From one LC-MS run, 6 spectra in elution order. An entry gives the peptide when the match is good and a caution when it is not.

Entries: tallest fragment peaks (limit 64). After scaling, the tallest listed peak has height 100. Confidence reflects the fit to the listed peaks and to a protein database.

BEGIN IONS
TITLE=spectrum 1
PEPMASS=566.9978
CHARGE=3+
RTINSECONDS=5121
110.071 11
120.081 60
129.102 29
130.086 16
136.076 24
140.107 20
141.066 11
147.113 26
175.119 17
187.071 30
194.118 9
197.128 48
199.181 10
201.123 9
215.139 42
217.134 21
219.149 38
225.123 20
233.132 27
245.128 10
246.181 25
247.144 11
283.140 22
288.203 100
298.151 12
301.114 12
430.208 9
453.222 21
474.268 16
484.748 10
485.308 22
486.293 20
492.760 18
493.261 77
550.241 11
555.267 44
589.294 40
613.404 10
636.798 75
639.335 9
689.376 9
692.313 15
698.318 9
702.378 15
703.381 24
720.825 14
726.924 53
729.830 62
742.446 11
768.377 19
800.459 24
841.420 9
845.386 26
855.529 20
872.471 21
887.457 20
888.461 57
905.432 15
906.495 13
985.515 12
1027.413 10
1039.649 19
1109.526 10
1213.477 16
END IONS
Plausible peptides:
#1 VFGNEIK(prop)LEKPK(prop)GK, 90%
Explained peaks:
120.081,imm. F
129.102,y1-H2O
130.086,y1-NH3
147.113,y1
219.149,a2
247.144,b2
301.114,internal GNE
485.308,y4
613.404,y5
726.924,y12(2+)
742.446,y6
800.459,y13(2+)
855.529,y7
1039.649,y8

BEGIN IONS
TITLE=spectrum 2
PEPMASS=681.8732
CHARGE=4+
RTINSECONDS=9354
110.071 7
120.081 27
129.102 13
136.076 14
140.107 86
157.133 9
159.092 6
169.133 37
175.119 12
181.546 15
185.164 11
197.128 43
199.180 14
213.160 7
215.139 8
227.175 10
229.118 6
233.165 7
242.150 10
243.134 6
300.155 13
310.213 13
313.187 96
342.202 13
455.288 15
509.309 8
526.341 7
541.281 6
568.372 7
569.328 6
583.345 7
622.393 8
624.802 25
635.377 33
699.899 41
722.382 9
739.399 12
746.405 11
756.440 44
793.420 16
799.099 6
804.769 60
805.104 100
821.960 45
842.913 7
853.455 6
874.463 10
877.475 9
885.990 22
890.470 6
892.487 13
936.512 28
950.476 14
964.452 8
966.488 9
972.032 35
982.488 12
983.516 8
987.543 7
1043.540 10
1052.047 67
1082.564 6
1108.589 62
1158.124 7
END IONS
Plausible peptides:
#1 AGK(prop)PVIC(cam)ATQMLESMIKK(prop)PRPTR, 45%
#2 AGK(prop)PVIC(cam)ATQMLESMIK(prop)KPRPTR, 40%
Explained peaks under the best match:
169.133,internal PV-CO
175.119,y1
185.164,internal VI-CO
197.128,internal PV
213.160,internal VI
215.139,internal LE-CO
242.150,internal GK(prop)
243.134,internal LE
310.213,internal PVI
313.187,b3
509.309,b5
526.341,y8(2+)
541.281,internal PVIC(cam)A
583.345,y9-NH3(2+)
622.393,b6
635.377,y10(2+)
699.899,y11(2+)
739.399,y18(3+)
756.440,y12(2+)
804.769,y20(3+)
805.104,y20(3+) 13C
821.960,y13(2+)
853.455,b8
877.475,y14-NH3(2+)
885.990,y14(2+)
936.512,y15(2+)
972.032,y16(2+)
1043.540,y17-NH3(2+)
1052.047,y17(2+)
1082.564,b10
1108.589,y18(2+)
1158.124,y19(2+)

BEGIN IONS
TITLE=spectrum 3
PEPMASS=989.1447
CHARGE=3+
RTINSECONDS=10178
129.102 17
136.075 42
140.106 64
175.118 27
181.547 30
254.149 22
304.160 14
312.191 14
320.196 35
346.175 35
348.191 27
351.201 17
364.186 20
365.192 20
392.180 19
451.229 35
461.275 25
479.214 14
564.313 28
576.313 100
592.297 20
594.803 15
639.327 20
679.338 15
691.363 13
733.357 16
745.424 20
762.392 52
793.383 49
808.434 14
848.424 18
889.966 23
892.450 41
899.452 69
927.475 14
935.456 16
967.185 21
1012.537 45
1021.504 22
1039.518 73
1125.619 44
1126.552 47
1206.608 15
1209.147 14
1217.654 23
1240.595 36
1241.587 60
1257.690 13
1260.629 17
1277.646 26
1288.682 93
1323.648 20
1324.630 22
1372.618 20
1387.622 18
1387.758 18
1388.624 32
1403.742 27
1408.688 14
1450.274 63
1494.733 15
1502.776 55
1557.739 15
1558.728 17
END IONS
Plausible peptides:
#1 QVHPDTGISSK(prop)AMGIM(ox)NSFVNDIFER, 90%
Explained peaks:
175.118,y1
304.160,y2
365.192,b3
451.229,y3
564.313,y4
594.803,b11-H2O(2+)
639.327,b12(2+)
679.338,y5
733.357,b14(2+)
793.383,y6
848.424,b8
892.450,y7
935.456,b9
1021.504,y8-H2O
1039.518,y8
1126.552,y9
1206.608,b11
1240.595,y10
1260.629,b12-NH3
1277.646,b12
1387.622,y11
1408.688,b13
1557.739,y13

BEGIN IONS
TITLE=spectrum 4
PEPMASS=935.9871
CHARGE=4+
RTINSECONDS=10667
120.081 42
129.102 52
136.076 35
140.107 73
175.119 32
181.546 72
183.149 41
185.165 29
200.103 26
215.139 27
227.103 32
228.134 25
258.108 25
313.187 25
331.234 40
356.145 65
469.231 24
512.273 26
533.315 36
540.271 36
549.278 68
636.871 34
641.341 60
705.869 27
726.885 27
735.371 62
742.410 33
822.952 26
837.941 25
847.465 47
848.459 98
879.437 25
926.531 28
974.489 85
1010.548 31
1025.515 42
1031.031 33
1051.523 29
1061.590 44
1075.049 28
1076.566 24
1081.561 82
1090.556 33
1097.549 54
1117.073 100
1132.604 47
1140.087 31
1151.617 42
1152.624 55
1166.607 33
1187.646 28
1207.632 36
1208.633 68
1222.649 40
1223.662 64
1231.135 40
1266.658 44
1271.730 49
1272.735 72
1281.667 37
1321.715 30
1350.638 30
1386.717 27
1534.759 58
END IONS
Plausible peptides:
#1 QSKPVTTPEEIAQVATISAN(deam)GDKEIGNIISDAMK(prop)K, 40%
#2 something else, 60%
Explained peaks:
129.102,y1-H2O
313.187,internal SKP
331.234,y2
356.145,internal PEE
469.231,internal PEEI
533.315,y4
540.271,b10-H2O(2+)
549.278,b10(2+)
641.341,b12(2+)
735.371,y6
742.410,b7
837.941,y15(2+)
848.459,y7
974.489,y18(2+)
1025.515,b20-NH3(2+)
1031.031,y19(2+)
1081.561,y20(2+)
1097.549,b10
1117.073,y21(2+)
1132.604,y10
1166.607,y22(2+)
1281.667,b12

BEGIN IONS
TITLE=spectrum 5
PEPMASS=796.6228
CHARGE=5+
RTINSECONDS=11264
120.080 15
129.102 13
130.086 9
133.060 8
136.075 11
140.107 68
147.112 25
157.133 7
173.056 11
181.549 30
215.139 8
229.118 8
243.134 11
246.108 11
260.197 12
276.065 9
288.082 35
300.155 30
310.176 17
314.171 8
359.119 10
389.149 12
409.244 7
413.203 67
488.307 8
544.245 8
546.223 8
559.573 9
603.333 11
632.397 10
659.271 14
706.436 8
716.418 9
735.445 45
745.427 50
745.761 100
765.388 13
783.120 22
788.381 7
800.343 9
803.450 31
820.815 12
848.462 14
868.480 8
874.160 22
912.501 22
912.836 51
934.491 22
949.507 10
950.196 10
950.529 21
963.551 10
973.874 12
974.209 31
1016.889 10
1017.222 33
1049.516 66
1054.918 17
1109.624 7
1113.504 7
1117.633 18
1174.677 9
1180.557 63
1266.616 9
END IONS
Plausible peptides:
#1 DGN(deam)ASGTTLLEALDC(cam)ILPPTRPTDKPLRLPLQDVYK, 90%
Explained peaks:
129.102,y1-H2O
130.086,y1-NH3
136.075,imm. Y
147.112,y1
173.056,b2
246.108,internal SGT
288.082,b3
300.155,internal ALD
310.176,y2
314.171,internal LEA
359.119,b4
389.149,internal LDC(cam)
409.244,y3
735.445,y12(2+)
745.427,y19(3+)
745.761,y19(3+) 13C
783.120,y20(3+)
800.343,b9-H2O
820.815,y21(3+)
874.160,y22(3+)
912.501,y23(3+)
912.836,y23(3+) 13C
950.196,y24(3+)
950.529,y24(3+) 13C
973.874,y25(3+)
974.209,y25(3+) 13C
1016.889,y26(3+)
1017.222,y26(3+) 13C
1113.504,b12-H2O
1117.633,y19(2+)

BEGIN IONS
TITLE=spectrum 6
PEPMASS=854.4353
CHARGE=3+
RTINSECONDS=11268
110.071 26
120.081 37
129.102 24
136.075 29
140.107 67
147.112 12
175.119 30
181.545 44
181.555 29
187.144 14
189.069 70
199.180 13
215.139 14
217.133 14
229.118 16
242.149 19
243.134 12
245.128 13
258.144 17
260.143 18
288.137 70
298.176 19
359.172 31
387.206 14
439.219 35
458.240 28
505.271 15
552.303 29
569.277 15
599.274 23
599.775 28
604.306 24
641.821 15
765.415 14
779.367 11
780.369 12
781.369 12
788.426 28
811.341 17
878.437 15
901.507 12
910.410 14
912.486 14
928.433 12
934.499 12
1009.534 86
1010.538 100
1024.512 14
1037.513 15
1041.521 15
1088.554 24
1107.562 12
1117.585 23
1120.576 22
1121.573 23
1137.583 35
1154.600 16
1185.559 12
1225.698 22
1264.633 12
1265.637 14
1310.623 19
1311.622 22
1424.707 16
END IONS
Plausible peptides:
#1 MGVVEC(cam)AK(cam)HELLQPFNVLYEK, 50%
#2 MGVVEC(cam)AKH(cam)ELLQPFNVLYEK, 15%
#3 MGVVEC(cam)AKHE(cam)LLQPFNVLYEK, 5%
#4 something else, 30%
Explained peaks under the best match:
110.071,imm. H
120.081,imm. F
129.102,y1-H2O
136.075,imm. Y
147.112,y1
189.069,b2
215.139,internal EL-CO
217.133,internal PF-CO
229.118,internal VE
242.149,internal LQ
243.134,internal EL
245.128,internal PF
258.144,y2-H2O
260.143,a3
288.137,b3
359.172,internal PFN
387.206,b4
439.219,y3
458.240,internal PFNV
505.271,y8(2+)
552.303,y4
599.775,b10(2+)
765.415,y6
912.486,y7
934.499,y15-H2O(2+)
1009.534,y8
1010.538,y8 13C
1120.576,y9-NH3
1121.573,y9-NH3 13C
1137.583,y9
1311.622,b11
1424.707,b12

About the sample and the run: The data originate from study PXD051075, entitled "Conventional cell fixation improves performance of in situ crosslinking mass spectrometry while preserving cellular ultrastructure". Species in the dataset: Escherichia coli and Homo sapiens. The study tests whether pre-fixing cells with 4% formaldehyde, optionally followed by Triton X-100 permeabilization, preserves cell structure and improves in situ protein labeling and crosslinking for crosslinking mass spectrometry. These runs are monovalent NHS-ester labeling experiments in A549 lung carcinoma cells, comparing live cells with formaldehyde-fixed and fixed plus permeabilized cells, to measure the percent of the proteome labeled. Sample conditions: strain: A549; material: cells; treatment: 4% formaldehyde fixation; dose: 1 mM labeling reagent; time: 30 min labeling; medium: Ham's F-12K with 10% FBS. Cleavage enzyme: trypsin. Fragmentation: HCD; instrument: Orbitrap Eclipse.